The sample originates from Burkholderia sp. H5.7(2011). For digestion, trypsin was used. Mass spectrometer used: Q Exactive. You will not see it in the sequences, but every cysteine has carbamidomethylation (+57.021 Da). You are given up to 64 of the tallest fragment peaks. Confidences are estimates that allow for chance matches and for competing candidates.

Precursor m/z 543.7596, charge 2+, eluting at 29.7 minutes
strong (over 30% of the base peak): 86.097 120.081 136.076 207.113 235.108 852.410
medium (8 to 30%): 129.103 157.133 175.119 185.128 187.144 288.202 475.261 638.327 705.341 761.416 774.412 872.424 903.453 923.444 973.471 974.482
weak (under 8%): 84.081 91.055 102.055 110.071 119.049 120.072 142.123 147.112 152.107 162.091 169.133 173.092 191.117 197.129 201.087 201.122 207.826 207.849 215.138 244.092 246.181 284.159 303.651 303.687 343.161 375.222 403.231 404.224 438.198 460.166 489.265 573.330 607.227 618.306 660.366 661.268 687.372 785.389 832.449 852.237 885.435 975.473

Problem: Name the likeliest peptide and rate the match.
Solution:
- YAFSENEVK (confident, 99%)

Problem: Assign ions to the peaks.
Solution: [(147.112, "y1"), (246.181, "y2"), (375.222, "y3"), (489.265, "y4"), (618.306, "y5"), (705.341, "y6"), (852.410, "y7"), (923.444, "y8"), (235.108, "b2"), (129.103, "y1-H2O"), (207.113, "a2"), (244.092, "internal EN"), (343.161, "internal NEV"), (460.166, "internal SENE"), (84.081, "imm. K-NH3"), (102.055, "imm. E"), (120.081, "imm. F"), (136.076, "imm. Y")]
Likely also present: LAESNGIDIR, charge 2, m/z 544.29; its peaks: y1 175.119, b2 185.128, y2 288.202, y3 403.231, y5 573.330, y6 687.372, y7 774.412, y8 903.453, y9 974.482